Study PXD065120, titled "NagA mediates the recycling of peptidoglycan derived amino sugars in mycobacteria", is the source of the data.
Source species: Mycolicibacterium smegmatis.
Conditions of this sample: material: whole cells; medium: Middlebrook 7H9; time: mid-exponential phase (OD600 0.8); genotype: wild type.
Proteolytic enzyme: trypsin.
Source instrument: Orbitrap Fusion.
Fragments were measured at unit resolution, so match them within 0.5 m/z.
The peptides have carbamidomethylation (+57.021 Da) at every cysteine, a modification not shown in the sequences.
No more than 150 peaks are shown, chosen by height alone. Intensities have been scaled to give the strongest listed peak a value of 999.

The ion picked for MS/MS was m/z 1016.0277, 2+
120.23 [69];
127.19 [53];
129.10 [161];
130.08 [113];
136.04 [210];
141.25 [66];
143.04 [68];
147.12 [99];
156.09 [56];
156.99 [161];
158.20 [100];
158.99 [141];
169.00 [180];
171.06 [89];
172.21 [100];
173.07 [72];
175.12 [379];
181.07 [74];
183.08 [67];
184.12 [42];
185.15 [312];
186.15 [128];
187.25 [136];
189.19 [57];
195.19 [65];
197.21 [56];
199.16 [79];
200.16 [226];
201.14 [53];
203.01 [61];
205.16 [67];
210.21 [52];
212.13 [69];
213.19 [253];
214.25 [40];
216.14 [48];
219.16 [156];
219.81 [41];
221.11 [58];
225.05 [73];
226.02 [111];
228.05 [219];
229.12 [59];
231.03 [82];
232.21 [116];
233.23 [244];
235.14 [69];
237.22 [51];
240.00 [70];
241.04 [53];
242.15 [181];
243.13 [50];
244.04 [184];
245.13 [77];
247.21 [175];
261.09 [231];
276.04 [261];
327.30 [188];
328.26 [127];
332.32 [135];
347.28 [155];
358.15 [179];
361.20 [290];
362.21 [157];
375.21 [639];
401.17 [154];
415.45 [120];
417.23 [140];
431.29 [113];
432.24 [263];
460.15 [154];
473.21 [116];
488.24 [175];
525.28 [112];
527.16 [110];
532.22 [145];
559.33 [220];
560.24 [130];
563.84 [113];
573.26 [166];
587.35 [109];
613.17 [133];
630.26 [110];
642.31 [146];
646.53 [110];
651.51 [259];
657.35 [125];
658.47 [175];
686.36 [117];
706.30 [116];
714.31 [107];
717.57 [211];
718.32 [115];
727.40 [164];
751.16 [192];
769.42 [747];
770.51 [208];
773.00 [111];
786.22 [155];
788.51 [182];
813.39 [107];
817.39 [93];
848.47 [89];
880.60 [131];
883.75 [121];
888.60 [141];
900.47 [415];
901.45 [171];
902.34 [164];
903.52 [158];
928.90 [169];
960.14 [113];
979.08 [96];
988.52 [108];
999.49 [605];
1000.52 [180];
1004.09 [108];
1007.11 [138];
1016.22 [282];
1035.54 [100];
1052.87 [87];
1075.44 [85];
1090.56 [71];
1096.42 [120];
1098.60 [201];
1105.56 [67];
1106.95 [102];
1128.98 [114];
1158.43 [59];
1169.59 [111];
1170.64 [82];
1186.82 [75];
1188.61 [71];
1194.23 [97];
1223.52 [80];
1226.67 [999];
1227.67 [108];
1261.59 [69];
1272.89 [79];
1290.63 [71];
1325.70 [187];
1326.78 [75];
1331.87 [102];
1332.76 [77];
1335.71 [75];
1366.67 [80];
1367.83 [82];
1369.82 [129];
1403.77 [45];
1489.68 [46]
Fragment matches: y1 175.12, y8 769.42, y9 900.47, y10 999.49, y11 1098.60, y12 1169.59, y13 1226.67, y14 1325.70, b2 247.21, b3 375.21, b6 706.30, b3-NH3 358.15, b5-H2O 525.28, b7-NH3 788.51, a2 219.16, a3 347.28, prec-H2O^2+ 1007.11, imm(F) 120.23, imm(Y) 136.04, y8 13C 770.51, y9 13C 901.45, y10 13C 1000.52, y12 13C 1170.64, y13 13C 1227.67, y14 13C 1326.78
Candidates, best first:
  VFQAPYVGAVVMPGGASQPR (confidence 99%)
Mods: none
Chemical formula: C92H143N25O25S
Calculated monoisotopic mass: 2030.0408 Da
Precursor error: +0.0 ppm
Intensity explained: 31%
Bond coverage: 10 of 19
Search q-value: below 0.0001
From protein: Aspartate--tRNA(Asp/Asn) ligase (aspS, A0QWN3)
Residues the ladder does not order: V1-F2, A4-Y6, P13-P19